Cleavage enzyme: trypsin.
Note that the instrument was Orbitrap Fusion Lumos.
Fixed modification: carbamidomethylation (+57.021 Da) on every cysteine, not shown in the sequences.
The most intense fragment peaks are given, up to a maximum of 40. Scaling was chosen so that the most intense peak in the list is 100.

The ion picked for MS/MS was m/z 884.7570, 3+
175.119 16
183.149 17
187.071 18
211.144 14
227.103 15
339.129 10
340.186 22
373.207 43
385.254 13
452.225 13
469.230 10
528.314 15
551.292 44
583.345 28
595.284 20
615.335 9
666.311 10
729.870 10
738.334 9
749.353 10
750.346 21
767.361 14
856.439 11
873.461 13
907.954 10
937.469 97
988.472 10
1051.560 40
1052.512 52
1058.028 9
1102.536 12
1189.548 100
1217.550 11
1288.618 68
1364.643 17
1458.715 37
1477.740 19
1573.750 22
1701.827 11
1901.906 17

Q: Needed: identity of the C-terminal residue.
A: Arginine [R].

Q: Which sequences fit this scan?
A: GETSYGGVSLQDGIVHDGLTDVYNR
Reliability: very high

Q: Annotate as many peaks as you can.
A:
175.119 → y1
187.071 → b2
452.225 → y3
551.292 → y4
595.284 → y10++
666.311 → y5
729.870 → y13++
749.353 → y6-H2O
750.346 → y6-NH3
767.361 → y6
907.954 → y16++
937.469 → y8
1052.512 → y9
1058.028 → y20++
1189.548 → y10
1288.618 → y11
1364.643 → b14
1458.715 → y13
1573.750 → y14
1701.827 → y15
1901.906 → y17

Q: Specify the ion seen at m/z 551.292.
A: The peak at m/z 551.292 comes from y4, that is, the last 4 residues (VYNR), charge 1+.